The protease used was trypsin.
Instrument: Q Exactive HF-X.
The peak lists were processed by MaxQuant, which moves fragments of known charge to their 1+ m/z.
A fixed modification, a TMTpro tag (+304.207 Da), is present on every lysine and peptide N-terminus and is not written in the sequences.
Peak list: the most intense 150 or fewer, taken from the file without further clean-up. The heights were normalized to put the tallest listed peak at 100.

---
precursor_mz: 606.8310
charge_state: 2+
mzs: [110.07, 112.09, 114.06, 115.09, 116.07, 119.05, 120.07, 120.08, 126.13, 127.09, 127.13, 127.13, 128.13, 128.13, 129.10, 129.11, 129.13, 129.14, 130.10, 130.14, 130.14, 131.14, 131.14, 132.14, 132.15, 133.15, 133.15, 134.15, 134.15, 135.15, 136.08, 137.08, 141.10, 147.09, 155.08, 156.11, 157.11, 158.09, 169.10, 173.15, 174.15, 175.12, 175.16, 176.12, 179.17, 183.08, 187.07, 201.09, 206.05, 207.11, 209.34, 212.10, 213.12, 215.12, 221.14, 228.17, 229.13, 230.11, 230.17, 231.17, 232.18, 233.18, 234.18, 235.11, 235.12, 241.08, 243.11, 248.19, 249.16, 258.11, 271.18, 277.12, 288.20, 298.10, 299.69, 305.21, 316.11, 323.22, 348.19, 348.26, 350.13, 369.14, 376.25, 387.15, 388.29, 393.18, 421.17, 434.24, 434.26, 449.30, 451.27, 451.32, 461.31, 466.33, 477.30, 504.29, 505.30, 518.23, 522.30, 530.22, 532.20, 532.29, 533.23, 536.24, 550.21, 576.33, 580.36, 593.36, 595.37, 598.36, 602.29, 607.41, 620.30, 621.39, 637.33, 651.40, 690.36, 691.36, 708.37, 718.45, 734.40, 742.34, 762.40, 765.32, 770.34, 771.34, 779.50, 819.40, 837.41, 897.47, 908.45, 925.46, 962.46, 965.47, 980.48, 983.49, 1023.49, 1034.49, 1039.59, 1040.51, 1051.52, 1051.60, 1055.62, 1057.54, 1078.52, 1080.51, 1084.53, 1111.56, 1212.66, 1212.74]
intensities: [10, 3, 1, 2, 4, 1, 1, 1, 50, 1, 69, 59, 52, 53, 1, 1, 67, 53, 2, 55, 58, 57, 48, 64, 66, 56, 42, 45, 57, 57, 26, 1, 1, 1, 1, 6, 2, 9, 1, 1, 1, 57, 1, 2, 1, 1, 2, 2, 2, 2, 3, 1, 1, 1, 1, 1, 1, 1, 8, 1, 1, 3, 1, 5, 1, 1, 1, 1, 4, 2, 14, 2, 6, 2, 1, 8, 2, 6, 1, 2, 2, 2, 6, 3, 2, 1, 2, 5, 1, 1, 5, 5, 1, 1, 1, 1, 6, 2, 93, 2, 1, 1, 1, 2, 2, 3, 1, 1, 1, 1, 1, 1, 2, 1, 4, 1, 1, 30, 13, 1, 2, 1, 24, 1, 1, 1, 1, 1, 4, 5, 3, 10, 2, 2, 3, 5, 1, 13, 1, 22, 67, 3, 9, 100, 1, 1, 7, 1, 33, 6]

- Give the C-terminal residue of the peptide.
  The residue is arginine (R).

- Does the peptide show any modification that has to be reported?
  Modifications to report: none.

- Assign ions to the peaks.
  175.12 = y1 +R; 288.20 = y2 +I; 451.27 = y3 +Y; 522.30 = y4 +A; 637.33 = y5 +D; 708.37 = y6 +A; 837.41 = y7 +E; 376.25 = b1 +A; 505.30 = b2 +E; 576.33 = b3 +A; 691.36 = b4 +D; 762.40 = b5 +A; 925.46 = b6 +Y; 157.11 = y1-H2O; 158.09 = y1-NH3; 271.18 = y2-NH3; 434.24 = y3-NH3; 504.29 = y4-H2O; 620.30 = y5-NH3; 690.36 = y6-H2O; 819.40 = y7-H2O; 348.26 = a1; 477.30 = a2; 734.40 = a5; 897.47 = a6; 1212.66 = precursor; 183.08 = int. EA-H2O; 187.07 = int. AD; 201.09 = int. EA; 207.11 = int. AY-CO; 235.11 = int. AY; 258.11 = int. ADA; 298.10 = int. EAD-H2O; 316.11 = int. EAD; 348.19 = int. AYI; 350.13 = int. DAY; 387.15 = int. EADA; 421.17 = int. ADAY; 112.09 = imm R-NH3; 129.11 = imm R; 136.08 = imm Y; 305.21 = intact tag; 126.13 = reporter ion; 127.13 = reporter ion; 127.13 = reporter ion; 128.13 = reporter ion; 128.13 = reporter ion; 129.13 = reporter ion; 129.14 = reporter ion; 130.14 = reporter ion; 130.14 = reporter ion; 131.14 = reporter ion; 131.14 = reporter ion; 132.14 = reporter ion; 132.15 = reporter ion; 133.15 = reporter ion; 133.15 = reporter ion; 134.15 = reporter ion; 134.15 = reporter ion; 135.15 = reporter ion; 137.08 = imm Y M+1; 176.12 = y1 M+1

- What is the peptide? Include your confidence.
  AEADAYIR
Estimated confidence: secure, 99%
Alternative assignments: n/a

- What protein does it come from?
  Microtubule-associated protein 1B (MAP1B, P46821), residues 980 to 987.